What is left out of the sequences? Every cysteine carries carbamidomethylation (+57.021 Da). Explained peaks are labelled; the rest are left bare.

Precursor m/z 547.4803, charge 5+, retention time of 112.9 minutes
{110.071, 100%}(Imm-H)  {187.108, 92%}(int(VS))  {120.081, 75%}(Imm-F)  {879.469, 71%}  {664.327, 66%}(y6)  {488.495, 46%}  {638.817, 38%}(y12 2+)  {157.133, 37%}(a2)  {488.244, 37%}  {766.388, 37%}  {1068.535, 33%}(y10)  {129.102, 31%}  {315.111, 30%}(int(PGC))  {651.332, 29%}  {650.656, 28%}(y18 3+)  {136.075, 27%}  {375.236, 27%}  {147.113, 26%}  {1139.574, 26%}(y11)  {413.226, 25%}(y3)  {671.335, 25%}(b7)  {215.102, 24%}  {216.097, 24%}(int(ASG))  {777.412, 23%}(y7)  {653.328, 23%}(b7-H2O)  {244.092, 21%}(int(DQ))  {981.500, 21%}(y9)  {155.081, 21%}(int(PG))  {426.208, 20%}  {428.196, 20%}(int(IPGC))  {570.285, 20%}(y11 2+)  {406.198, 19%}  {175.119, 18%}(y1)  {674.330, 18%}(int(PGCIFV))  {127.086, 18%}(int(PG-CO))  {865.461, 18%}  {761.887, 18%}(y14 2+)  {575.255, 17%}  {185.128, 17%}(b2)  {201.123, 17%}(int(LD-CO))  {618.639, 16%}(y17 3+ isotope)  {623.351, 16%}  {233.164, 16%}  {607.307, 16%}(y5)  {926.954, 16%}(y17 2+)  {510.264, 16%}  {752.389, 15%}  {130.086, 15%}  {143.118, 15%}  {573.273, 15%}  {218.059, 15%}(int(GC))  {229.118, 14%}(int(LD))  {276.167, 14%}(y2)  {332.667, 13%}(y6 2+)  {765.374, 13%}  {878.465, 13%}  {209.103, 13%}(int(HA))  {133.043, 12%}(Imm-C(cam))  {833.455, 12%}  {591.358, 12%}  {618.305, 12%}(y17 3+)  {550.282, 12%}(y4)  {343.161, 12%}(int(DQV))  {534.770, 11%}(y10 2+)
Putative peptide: ALDQVSGIPGCIFVHASGFIGGHHTR [99%]
Error: +1.7 ppm | Share of listed intensity explained: 64% | Bonds covered: 16 of 25 | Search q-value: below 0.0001 | From protein: MYG1 exonuclease (Myg1, Q9JK81) | Position in protein: 329-354 | Protein's organism: Mus musculus | Precursor neutral mass: 2732.365 Da

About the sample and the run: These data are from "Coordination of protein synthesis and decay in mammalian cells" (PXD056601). Derived from Mus musculus. Cleavage enzyme: trypsin. MS2 spectra: HCD, acquired on Orbitrap Exploris 480.